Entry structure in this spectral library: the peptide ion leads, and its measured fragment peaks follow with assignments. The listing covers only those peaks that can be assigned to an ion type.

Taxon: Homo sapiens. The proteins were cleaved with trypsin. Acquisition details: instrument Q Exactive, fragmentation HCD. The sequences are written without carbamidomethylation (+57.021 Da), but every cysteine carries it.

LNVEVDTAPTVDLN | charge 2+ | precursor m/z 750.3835
133.0607; 72.9 = y1
171.1126; 8.1 = int. PT-CO
181.0969; 14.2 = int. PT-H2O
199.1077; 16.3 = int. PT
201.1232; 35.2 = int. TV
214.1180; 9.5 = int. NV
228.1341; 48.6 = b2
229.1178; 40.6 = y2-NH3
246.1443; 24.1 = y2
280.1657; 11.2 = int. PTV-H2O
298.1758; 9.6 = int. PTV
316.1493; 8.3 = int. VDT
327.2023; 22.3 = b3
343.1610; 15.9 = y3-H2O
413.2026; 100.0 = int. PTVD
442.2298; 10.9 = y4-H2O
456.2450; 22.4 = b4
526.2889; 20.4 = int. PTVDL
555.3127; 10.8 = b5
641.3161; 9.3 = y6-NH3
658.3381; 59.0 = y6
771.3900; 7.6 = b7
824.4132; 20.2 = b8-H2O
825.4008; 17.8 = b8-NH3
842.4246; 27.0 = b8
Est. probability: 0.99